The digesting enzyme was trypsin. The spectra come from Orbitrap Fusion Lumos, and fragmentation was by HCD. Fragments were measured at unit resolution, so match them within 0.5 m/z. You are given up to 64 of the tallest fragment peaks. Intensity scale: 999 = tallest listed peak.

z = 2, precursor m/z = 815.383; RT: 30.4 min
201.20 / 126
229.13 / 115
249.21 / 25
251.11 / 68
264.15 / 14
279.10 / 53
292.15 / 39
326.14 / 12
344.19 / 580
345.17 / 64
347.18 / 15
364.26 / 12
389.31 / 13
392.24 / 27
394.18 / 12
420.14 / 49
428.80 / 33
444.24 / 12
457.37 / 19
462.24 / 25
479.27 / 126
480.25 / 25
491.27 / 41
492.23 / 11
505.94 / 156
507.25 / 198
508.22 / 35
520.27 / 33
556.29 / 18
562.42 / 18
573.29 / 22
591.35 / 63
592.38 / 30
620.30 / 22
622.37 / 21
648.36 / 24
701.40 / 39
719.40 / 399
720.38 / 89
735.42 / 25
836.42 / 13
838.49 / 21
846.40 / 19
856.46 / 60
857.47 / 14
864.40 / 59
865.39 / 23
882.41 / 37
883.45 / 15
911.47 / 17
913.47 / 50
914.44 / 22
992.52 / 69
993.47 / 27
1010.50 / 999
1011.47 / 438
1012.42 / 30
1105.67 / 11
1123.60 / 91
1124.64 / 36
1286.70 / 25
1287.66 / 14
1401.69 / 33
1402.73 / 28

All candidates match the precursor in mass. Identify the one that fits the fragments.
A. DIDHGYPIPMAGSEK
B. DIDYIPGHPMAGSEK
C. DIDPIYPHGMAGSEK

Option B: DIDYIPGHPMAGSEK.

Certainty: secure
Assignments: [(1010.50, "y10"), (344.19, "b3"), (1011.47, "y10 iso1"), (719.40, "y7"), (507.25, "b4"), (505.94, "y10++"), (201.20, "a2"), (479.27, "a4"), (229.13, "b2"), (1123.60, "y11"), (720.38, "y7 iso1"), (992.52, "y10-H2O"), (856.46, "y8"), (913.47, "y9"), (491.27, "y5"), (1124.64, "y11 iso1"), (508.22, "b4 iso1"), (428.80, "y8++"), (1401.69, "y13"), (1402.73, "y13 iso1"), (1286.70, "y12"), (620.30, "b5"), (914.44, "y9 iso1"), (622.37, "y6"), (838.49, "y8-H2O"), (911.47, "b8"), (857.47, "y8 iso1"), (1287.66, "y12 iso1"), (326.14, "b3-H2O"), (492.23, "y5 iso1")]